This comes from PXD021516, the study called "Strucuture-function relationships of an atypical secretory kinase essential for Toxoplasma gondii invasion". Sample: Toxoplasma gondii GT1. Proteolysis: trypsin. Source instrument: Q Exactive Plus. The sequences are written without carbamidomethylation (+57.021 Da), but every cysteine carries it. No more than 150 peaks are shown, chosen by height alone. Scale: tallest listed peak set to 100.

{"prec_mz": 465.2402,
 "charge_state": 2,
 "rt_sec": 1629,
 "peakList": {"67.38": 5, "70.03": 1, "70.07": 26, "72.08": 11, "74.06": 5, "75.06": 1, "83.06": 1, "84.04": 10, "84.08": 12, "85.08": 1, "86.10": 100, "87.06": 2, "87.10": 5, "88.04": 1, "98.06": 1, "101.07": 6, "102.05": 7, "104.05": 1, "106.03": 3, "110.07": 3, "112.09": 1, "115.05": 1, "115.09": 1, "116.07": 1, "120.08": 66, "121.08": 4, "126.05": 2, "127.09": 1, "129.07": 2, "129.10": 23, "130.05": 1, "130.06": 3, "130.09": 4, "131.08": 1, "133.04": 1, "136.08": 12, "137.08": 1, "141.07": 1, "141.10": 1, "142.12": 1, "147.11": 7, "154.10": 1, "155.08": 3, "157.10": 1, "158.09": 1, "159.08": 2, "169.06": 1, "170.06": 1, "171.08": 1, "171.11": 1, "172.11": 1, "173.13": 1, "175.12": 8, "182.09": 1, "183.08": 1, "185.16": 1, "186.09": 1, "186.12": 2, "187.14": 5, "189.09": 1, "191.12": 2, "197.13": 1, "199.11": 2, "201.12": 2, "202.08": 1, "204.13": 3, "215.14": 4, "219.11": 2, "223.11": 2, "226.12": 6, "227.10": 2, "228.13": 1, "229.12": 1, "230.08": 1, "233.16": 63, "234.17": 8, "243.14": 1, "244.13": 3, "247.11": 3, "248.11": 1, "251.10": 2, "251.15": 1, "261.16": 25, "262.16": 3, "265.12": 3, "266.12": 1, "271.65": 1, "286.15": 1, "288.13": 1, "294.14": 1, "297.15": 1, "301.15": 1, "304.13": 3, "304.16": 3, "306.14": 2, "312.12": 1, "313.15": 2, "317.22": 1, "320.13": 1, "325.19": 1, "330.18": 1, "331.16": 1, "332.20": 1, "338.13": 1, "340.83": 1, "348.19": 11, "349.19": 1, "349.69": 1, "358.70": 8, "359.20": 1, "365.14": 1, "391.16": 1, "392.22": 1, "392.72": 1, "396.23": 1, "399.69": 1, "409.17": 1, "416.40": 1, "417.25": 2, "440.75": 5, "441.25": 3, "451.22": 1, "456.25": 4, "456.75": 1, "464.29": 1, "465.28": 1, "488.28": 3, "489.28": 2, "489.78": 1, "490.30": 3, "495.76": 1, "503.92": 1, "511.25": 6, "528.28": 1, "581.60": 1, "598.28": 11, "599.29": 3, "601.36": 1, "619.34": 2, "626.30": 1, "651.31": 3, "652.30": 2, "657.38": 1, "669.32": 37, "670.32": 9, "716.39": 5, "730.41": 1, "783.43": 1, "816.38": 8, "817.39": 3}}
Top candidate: LFASYSNK (prob. 99%)
Calculated mass: 928.4654 Da; Matched intensity: 67%; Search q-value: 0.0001; Protein match: Ubiquinol-cytochrome c reductase (TGGT1_288750, A0A125YYJ3); Protein's organism: Toxoplasma gondii; Order taken from the database: none
Fragment ions:
* 84.08 = imm(K-NH3)
* 85.08 = imm(K-NH3) isotope
* 86.10 = imm(L/I)
* 87.06 = imm(N)
* 87.10 = imm(L/I) isotope
* 120.08 = imm(F)
* 121.08 = imm(F) isotope
* 129.10 = y1-H2O
* 130.09 = y1-NH3
* 131.08 = int. AS-CO
* 136.08 = imm(Y)
* 137.08 = imm(Y) isotope
* 141.07 = int. AS-H2O
* 147.11 = y1
* 159.08 = int. AS
* 191.12 = int. FA-CO
* 202.08 = int. SN
* 219.11 = int. FA
* 223.11 = int. SY-CO
* 233.16 = a2
* 234.17 = a2 isotope
* 243.14 = y2-H2O
* 244.13 = y2-NH3
* 251.10 = int. SY
* 261.16 = b2
* 262.16 = b2 isotope
* 288.13 = int. FAS-H2O
* 306.14 = int. FAS
* 320.13 = int. SYS-H2O
* 330.18 = y3-H2O
* 331.16 = y3-NH3
* 332.20 = b3
* 338.13 = int. SYS
* 348.19 = y3
* 349.19 = y3 isotope
* 365.14 = int. YSN
* 399.69 = y7-H2O²⁺
* 409.17 = int. ASYS
* 511.25 = y4
* 598.28 = y5
* 599.29 = y5 isotope
* 651.31 = b6-H2O
* 652.30 = y6-NH3
* 669.32 = b6
* 670.32 = b6 isotope
* 816.38 = y7
* 817.39 = y7 isotope